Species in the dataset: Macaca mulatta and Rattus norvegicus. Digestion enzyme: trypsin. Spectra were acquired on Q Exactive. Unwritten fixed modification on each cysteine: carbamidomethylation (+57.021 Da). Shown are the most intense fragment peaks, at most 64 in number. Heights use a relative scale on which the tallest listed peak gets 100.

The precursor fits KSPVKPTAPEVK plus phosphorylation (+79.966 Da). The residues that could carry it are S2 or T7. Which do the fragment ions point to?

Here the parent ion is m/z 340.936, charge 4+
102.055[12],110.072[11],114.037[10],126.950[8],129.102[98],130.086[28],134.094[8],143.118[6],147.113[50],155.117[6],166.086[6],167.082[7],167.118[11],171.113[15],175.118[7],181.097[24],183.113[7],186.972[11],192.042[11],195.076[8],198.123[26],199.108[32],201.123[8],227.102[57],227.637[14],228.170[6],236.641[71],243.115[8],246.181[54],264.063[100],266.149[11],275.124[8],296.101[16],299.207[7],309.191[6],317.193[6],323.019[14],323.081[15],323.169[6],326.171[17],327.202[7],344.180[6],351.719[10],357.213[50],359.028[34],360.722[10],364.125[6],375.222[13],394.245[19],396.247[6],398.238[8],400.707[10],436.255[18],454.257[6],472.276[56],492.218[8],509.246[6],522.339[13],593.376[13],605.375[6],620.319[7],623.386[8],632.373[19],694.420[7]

Localization to S2 is in line with b_2 at 296.101, b_4 at 492.218 and b_5 at 620.319; localization to T7 is not. The modification sits at S2, so the peptide is KS(ph)PVKPTAPEVK.

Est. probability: 99%
Peak labels: 102.055 imm. E; 129.102 y_1-H2O; 130.086 y_1-NH3; 147.113 y_1; 198.123 b_2-H3PO4; 227.637 y_4-H2O++; 228.170 y_2-H2O; 236.641 y_4++; 246.181 y_2; 296.101 b_2; 309.191 int. KPT-H2O; 326.171 int. PEV; 327.202 int. KPT; 357.213 y_3-H2O; 360.722 b_7-H3PO4++; 364.125 int. S(ph)PV; 375.222 y_3; 394.245 b_4-H3PO4; 398.238 int. KPTA; 400.707 b_7-H2O++; 472.276 y_4; 492.218 b_4; 522.339 b_5-H3PO4; 620.319 b_5